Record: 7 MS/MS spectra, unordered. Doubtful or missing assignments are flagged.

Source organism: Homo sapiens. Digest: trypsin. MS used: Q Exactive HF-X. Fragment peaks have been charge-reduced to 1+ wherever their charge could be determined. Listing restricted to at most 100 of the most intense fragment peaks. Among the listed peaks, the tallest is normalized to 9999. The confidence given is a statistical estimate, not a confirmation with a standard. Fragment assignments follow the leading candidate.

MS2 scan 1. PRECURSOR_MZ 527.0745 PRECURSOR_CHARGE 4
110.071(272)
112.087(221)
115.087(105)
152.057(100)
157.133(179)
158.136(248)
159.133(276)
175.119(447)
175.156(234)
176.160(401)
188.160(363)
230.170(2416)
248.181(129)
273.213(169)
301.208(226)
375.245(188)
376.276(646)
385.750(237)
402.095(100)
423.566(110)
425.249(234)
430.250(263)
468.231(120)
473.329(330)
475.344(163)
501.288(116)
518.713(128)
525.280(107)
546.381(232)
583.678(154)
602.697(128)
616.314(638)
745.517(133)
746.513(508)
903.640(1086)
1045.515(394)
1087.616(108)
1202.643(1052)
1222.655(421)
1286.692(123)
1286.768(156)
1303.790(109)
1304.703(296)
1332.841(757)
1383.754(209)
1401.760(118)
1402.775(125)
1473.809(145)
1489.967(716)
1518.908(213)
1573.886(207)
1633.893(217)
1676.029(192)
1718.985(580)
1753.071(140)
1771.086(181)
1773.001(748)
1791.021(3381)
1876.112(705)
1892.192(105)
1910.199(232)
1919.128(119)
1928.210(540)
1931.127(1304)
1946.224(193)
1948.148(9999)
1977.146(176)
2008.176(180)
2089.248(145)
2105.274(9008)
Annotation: y1 = 376.276, y2 = 475.344, y3 = 546.381, y4 = 903.640, y7 = 1489.967, y9 = 1676.029, b1 = 301.208, b2 = 430.250, b3 = 501.288, b4 = 616.314, b6 = 1087.616, b7 = 1202.643, a1 = 273.213, p = 2105.274, intact tag = 230.170
Putative peptide: (+229.16)-AEADK(+229.16)NDK(+229.16)AVK(+229.16) - 90%
PTMs: a TMT 6/10/11-plex tag on the N-terminus, a TMT 6/10/11-plex tag on K5, a TMT 6/10/11-plex tag on K8 and a TMT 6/10/11-plex tag on K11
Chemical formula: C81[13C]16H165N19[15N]4O27

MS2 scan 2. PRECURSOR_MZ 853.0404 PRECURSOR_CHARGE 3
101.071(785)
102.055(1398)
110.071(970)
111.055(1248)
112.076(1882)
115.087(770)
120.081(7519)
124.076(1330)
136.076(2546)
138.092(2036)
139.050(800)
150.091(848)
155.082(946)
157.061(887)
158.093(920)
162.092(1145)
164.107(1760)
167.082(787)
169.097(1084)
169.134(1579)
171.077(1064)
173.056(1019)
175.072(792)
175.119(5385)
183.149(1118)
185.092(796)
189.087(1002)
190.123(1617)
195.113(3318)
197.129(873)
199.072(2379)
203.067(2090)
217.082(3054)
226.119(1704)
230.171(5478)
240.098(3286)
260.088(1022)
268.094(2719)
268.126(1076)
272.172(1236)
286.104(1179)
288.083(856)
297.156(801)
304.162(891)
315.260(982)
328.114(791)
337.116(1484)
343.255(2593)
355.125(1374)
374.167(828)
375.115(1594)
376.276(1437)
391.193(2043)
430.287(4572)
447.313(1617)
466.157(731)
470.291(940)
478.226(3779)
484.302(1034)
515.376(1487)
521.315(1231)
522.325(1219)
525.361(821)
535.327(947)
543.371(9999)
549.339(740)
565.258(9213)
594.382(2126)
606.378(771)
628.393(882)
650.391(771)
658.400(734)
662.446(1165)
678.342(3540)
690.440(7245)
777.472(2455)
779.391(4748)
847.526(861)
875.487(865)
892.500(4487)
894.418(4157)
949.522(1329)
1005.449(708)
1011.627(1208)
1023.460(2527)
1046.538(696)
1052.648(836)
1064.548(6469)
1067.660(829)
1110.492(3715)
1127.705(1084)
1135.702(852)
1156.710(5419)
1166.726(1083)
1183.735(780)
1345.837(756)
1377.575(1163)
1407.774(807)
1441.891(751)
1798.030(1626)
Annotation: y1 = 175.119, y2 = 304.162, y3 = 391.193, y4 = 478.226, y5 = 565.258, y6 = 678.342, y7 = 779.391, y8 = 894.418, y9 = 1023.460, y10 = 1110.492, b1 = 343.255, b2 = 430.287, b3 = 543.371, b4 = 690.440, b5 = 777.472, b6 = 892.500, b7 = 949.522, b8 = 1064.548, y1-NH3 = 158.093, y3-NH3 = 374.167, y9-H2O = 1005.449, b3-H2O = 525.361, b8-H2O = 1046.538, a1 = 315.260, a3 = 515.376, a4 = 662.446, int(SS-H2O) = 157.061, int(DG) = 173.056, int(SS) = 175.072, int(ES-CO) = 189.087, int(ES-H2O) = 199.072, int(SD) = 203.067, int(ES) = 217.082, int(SDG) = 260.088, int(DGD) = 288.083, int(SDGD) = 375.115, imm(E) = 102.055, imm(F) = 120.081, intact tag = 230.171
Putative peptide: (+229.16)-LSLFSDGDSS(+79.97)ESEDTLSSSER - 65%; alternatively (+229.16)-LSLFSDGDS(+79.97)SESEDTLSSSER - 35%
The peaks do not settle the modification site.
Protein match: Serine/threonine-protein kinase VRK3 (VRK3, Q8IV63)
Taxon: Homo sapiens

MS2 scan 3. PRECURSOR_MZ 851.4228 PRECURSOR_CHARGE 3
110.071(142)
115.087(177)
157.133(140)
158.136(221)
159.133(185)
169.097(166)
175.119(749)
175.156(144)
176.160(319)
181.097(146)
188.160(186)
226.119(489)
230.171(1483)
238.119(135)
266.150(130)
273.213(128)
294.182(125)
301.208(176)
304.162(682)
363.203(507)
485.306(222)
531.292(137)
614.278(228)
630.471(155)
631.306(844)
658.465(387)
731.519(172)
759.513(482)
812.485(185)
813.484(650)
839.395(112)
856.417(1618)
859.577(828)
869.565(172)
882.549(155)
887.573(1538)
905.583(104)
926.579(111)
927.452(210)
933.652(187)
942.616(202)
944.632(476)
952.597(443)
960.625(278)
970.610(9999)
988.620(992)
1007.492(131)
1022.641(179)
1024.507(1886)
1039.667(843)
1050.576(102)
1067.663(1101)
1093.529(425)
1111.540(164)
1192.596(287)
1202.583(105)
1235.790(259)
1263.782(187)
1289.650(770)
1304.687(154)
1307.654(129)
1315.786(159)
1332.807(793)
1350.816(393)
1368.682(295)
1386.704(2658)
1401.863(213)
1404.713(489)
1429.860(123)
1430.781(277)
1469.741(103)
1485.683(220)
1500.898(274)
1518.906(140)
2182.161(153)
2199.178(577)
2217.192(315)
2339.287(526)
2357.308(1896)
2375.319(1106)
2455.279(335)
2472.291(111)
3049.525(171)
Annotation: y1 = 175.119, y2 = 304.162, y5 = 631.306, y7 = 856.417, y8 = 927.452, y9 = 1024.507, b1 = 301.208, b2 = 658.465, b3 = 759.513, b4 = 887.573, y5-NH3 = 614.278, y7-NH3 = 839.395, y10-H3PO4 = 1093.529, y11-H3PO4 = 1192.596, y12-H3PO4 = 1289.650, y13-H3PO4 = 1386.704, b4-H2O = 869.565, b5-H3PO4 = 970.610, b5-H2O = 1050.576, b6-H3PO4 = 1067.663, b8-H3PO4 = 1263.782, b9-H3PO4 = 1430.781, a1 = 273.213, a2 = 630.471, a3 = 731.519, a4 = 859.577, int(PA) = 169.097, int(PQ) = 226.119, int(PAP) = 266.150, int(PPV) = 294.182, intact tag = 230.171
Putative peptide: (+229.16)-AK(+229.16)TQT(+79.97)PPVS(+79.97)PAPQPTEER - 99%
PTMs: a TMT 6/10/11-plex tag on the N-terminus, a TMT 6/10/11-plex tag on K2, phosphorylation on T5 and phosphorylation on S9
Chemical formula: C99[13C]8H178N26[15N]2O39P2
Protein match: Src substrate cortactin (CTTN, Q14247)
Taxon: Homo sapiens

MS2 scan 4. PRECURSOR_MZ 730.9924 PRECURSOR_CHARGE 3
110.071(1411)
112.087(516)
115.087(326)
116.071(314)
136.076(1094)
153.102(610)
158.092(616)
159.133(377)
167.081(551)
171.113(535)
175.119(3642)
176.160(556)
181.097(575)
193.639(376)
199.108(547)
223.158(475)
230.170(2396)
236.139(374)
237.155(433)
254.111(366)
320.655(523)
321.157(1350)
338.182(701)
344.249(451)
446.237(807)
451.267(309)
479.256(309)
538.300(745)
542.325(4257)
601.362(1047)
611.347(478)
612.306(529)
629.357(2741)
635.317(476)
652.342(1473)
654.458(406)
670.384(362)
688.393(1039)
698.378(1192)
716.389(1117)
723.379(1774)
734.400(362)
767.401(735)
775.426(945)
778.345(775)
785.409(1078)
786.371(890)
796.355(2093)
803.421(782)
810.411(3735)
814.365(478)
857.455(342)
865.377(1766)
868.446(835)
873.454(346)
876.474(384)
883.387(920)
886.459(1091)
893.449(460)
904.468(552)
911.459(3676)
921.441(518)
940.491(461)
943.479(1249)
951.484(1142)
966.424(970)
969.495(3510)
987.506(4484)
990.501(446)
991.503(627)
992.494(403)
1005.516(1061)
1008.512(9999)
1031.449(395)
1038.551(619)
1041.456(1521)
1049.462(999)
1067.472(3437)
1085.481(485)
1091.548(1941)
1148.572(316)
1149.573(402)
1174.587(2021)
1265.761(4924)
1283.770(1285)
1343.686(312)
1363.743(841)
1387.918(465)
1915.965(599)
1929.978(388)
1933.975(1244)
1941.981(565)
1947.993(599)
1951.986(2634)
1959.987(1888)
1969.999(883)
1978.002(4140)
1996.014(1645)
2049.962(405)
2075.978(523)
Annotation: y1 = 175.119, y2 = 338.182, y3 = 451.267, y4 = 538.300, y5 = 652.342, y6 = 723.379, y7 = 810.411, y8 = 911.459, y9 = 1008.512, b1(2+) = 193.639, b2(2+) = 237.155, b3(2+) = 320.655, b5 = 814.365, y1-NH3 = 158.092, y2-NH3 = 321.157, y5-NH3 = 635.317, y8-H2O = 893.449, y9-H2O = 990.501, y10-H3PO4 = 1091.548, b3-H3PO4 = 542.325, b4-H3PO4 = 629.357, b5-H3PO4 = 716.389, b5-H2O = 796.355, b6-H3PO4 = 803.421, b6-H2O = 883.387, b7-H3PO4 = 904.468, b8-H3PO4 = 1085.481, b13-H3PO4(2+) = 778.345, a3 = 612.306, a5 = 786.371, int(PT-CO) = 171.113, int(PT-H2O) = 181.097, int(PT) = 199.108, imm(R-NH3) = 112.087, imm(Y) = 136.076, intact tag = 230.170
Putative peptide: (+229.16)-RSS(+79.97)SSSTT(+79.97)PTSANSLYR - 80%; alternatively (+229.16)-RS(+79.97)SSSSTT(+79.97)PTSANSLYR - 10%
The peaks do not settle the modification site.
Protein match: Cingulin-like protein 1 (CGNL1, Q0VF96)
Taxon: Homo sapiens

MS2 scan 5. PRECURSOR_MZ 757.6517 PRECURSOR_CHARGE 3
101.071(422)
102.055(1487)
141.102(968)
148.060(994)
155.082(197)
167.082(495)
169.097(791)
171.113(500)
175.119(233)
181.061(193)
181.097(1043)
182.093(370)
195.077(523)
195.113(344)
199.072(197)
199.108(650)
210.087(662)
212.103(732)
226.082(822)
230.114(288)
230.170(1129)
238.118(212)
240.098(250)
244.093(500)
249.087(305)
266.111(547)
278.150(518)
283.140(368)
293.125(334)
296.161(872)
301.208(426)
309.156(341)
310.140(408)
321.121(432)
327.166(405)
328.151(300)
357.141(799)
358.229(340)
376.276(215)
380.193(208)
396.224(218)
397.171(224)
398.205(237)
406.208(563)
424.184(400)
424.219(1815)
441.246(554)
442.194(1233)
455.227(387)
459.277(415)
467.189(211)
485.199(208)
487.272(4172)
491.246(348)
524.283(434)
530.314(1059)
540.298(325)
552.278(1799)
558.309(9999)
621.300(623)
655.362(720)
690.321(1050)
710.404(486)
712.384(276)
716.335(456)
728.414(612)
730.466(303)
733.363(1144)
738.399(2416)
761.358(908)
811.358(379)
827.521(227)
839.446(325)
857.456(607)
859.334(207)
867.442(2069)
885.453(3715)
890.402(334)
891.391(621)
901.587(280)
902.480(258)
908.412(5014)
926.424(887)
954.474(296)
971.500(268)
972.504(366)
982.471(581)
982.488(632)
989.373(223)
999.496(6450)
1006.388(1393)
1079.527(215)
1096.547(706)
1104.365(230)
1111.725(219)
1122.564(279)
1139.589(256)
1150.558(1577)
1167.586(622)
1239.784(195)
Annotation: y1 = 148.060, y9 = 1104.365, b1 = 301.208, b2 = 358.229, b3 = 487.272, b4 = 558.309, b5 = 655.362, b7 = 885.453, b8 = 999.496, b9 = 1096.547, b10 = 1167.586, y9-H3PO4 = 1006.388, b4-H2O = 540.298, b6-H2O = 738.399, b7-H2O = 867.442, b8-NH3 = 982.471, b9-NH3 = 1079.527, b10-NH3 = 1150.558, a3 = 459.277, a4 = 530.314, a7 = 857.456, a8 = 971.500, a10 = 1139.589, int(AP-CO) = 141.102, int(AP) = 169.097, int(PT-CO) = 171.113, int(PT-H2O) = 181.097, int(PP) = 195.113, int(PT) = 199.108, int(NP) = 212.103, int(EN-H2O) = 226.082, int(TQ) = 230.114, int(EN) = 244.093, int(PPT-H2O) = 278.150, int(NPA) = 283.140, int(PPT) = 296.161, int(PTQ-H2O) = 309.156, int(PTE-H2O) = 310.140, int(PTQ) = 327.166, int(PTE) = 328.151, int(NPAP) = 380.193, int(PPTQ) = 424.219, int(PTEN) = 442.194, int(PTQQ) = 455.227, int(PPTQQ) = 552.278, imm(Q) = 101.071, imm(E) = 102.055, intact tag = 230.170
Putative peptide: (+229.16)-AGEAPTENPAPPTQQS(+79.97)S(+79.97)AE - 50%; alternatively (+229.16)-AGEAPTENPAPPT(+79.97)QQS(+79.97)SAE - 25%; alternatively (+229.16)-AGEAPTENPAPPT(+79.97)QQSS(+79.97)AE - 25%
The peaks do not settle the modification site.
Protein match: Y-box-binding protein 3 (YBX3, P16989)
Taxon: Homo sapiens

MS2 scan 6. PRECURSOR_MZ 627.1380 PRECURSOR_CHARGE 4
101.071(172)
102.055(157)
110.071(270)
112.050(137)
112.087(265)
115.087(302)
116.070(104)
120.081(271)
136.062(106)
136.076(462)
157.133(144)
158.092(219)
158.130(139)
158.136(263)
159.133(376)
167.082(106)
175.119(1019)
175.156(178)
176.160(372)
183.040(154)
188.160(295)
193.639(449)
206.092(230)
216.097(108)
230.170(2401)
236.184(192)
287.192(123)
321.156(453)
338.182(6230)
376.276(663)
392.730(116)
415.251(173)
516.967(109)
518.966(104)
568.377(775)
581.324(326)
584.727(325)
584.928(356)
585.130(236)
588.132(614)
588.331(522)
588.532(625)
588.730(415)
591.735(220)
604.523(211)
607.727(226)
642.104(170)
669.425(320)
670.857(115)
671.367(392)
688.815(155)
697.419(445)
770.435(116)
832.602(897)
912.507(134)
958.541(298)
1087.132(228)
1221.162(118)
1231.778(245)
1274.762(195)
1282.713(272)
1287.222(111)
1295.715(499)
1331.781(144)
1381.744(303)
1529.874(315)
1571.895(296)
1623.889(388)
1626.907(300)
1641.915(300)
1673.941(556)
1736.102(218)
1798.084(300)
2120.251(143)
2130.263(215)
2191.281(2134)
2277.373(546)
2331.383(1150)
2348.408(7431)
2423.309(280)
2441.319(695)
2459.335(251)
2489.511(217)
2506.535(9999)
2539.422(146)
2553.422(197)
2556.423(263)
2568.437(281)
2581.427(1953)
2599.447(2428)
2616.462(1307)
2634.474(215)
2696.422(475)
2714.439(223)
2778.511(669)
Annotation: y1 = 376.276, y3 = 832.602, y7 = 1231.778, y9 = 1736.102, b1 = 287.192, b2 = 415.251, b4 = 671.367, b5 = 770.435, b7 = 1274.762, b8 = 1331.781, b11 = 1673.941, b13 = 2130.263, imm(Q) = 101.071, imm(F) = 120.081, intact tag = 230.170
Putative peptide: (+229.16)-GQQQVFK(+229.16)GLNDK(+229.16)VK(+229.16) - 90%
PTMs: a TMT 6/10/11-plex tag on the N-terminus, a TMT 6/10/11-plex tag on K7, a TMT 6/10/11-plex tag on K12 and a TMT 6/10/11-plex tag on K14
Chemical formula: C102[13C]16H197N25[15N]4O29
Protein match: Trifunctional enzyme subunit alpha, mitochondrial (HADHA, P40939)
Taxon: Homo sapiens

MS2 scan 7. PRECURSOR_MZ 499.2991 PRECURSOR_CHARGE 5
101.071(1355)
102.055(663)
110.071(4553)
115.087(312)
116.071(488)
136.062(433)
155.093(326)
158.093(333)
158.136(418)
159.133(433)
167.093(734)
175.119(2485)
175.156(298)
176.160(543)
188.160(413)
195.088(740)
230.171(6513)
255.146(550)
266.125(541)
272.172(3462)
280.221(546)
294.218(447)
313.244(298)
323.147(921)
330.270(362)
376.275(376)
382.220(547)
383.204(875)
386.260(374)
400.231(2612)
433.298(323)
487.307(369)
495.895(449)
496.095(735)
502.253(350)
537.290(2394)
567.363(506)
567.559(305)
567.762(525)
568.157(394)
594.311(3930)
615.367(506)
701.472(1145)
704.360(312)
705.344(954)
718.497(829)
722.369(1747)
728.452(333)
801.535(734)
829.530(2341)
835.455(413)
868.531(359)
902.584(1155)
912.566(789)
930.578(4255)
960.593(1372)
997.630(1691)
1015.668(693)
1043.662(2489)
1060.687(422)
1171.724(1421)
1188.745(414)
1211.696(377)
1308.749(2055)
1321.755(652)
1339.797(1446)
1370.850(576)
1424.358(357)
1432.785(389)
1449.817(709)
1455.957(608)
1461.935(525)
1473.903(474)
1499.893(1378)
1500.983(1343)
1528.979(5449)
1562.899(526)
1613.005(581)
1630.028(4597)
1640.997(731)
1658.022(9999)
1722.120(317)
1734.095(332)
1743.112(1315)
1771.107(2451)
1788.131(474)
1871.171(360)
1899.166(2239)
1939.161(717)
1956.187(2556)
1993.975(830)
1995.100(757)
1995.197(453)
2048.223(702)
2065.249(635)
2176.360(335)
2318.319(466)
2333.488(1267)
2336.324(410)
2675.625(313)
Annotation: y1 = 175.119, y2 = 272.172, y3 = 400.231, y4 = 537.290, y5 = 594.311, y6 = 722.369, y7 = 835.455, y9 = 1321.755, y10 = 1449.817, y11 = 1562.899, b1(2+) = 294.218, b2 = 701.472, b3 = 829.530, b4 = 930.578, b5 = 1043.662, b6 = 1171.724, b7 = 1528.979, b8 = 1658.022, b9 = 1771.107, b10 = 1899.166, b11 = 1956.187, y1-NH3 = 158.093, y2-NH3 = 255.146, y3-H2O = 382.220, y3-NH3 = 383.204, y6-NH3 = 705.344, y10-NH3 = 1432.785, b4-H2O = 912.566, b8-NH3 = 1640.997, b11-NH3 = 1939.161, a3 = 801.535, a4 = 902.584, a5 = 1015.668, a7 = 1500.983, a8 = 1630.028, a9 = 1743.112, a10 = 1871.171, p-NH3(5+) = 495.895, int(GH-CO) = 167.093, int(GH) = 195.088, int(HQ) = 266.125, int(QGH) = 323.147, int(K(+229.16)E) = 487.307, int(QK(+229.16)E) = 615.367, int(LQK(+229.16)E) = 728.452, imm(Q) = 101.071, imm(E) = 102.055, imm(H) = 110.071, intact tag = 230.171, p-NH3(5+)+i = 496.095
Putative peptide: (+229.16)-K(+229.16)NQTLQK(+229.16)EIQGHQPR - 99%
PTMs: a TMT 6/10/11-plex tag on the N-terminus, a TMT 6/10/11-plex tag on K1 and a TMT 6/10/11-plex tag on K7
Chemical formula: C100[13C]12H189N30[15N]3O30
Protein match: Spectrin beta chain, non-erythrocytic 1 (SPTBN1, Q01082)
Taxon: Homo sapiens